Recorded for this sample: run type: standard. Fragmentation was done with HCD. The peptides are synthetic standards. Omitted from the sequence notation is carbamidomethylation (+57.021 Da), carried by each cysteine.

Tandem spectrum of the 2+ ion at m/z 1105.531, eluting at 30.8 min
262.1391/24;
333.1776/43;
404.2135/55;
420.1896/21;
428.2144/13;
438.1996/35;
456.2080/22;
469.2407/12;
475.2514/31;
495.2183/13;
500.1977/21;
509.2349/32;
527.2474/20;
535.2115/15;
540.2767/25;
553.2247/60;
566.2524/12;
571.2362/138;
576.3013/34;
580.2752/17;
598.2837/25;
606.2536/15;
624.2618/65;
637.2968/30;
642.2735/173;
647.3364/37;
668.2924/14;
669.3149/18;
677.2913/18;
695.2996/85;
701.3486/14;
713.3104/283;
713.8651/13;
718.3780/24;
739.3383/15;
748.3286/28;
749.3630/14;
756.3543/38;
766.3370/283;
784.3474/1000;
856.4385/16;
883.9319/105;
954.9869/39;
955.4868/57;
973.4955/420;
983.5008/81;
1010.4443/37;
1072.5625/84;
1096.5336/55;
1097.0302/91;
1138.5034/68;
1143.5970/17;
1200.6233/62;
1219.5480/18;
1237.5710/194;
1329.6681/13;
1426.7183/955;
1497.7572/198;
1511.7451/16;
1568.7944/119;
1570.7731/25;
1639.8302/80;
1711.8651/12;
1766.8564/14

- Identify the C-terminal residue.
  Lysine, K.

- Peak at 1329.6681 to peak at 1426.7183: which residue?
  The distance between the peaks is 97.0502, which fits the residue mass of proline (P), 97.0528.

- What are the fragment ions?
  262.14 = y2, 333.18 = y3, 404.21 = y4, 475.25 = y5, 576.30 = y6, 647.34 = y7, 718.38 = y8, 973.50 = y11, 1072.56 = y12, 1143.60 = y13, 1200.62 = y14, 1329.67 = y15, 1426.72 = y16, 713.87 = y16^2, 1497.76 = y17, 1568.79 = y18, 1639.83 = y19, 954.99 = y22^2, 983.50 = y23^2, 500.20 = b5, 571.24 = b6, 642.27 = b7, 713.31 = b8, 784.35 = b9, 1010.44 = b11, 1138.50 = b13, 1237.57 = b14, 701.35 = y8-17, 955.49 = y11-18, 553.22 = b6-18, 624.26 = b7-18, 695.30 = b8-18, 766.34 = b9-18, 756.35 = a9, 1096.53 = precursor-18^2, 1097.03 = precursor-17^2

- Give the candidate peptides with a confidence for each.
  DEGPTAAAAPEGAVPSAAATAAADK
Estimated probability: 0.99

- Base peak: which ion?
  The peak at m/z 784.3474 is assigned to b9, which represents the first 9 residues (DEGPTAAAA), charge 1+.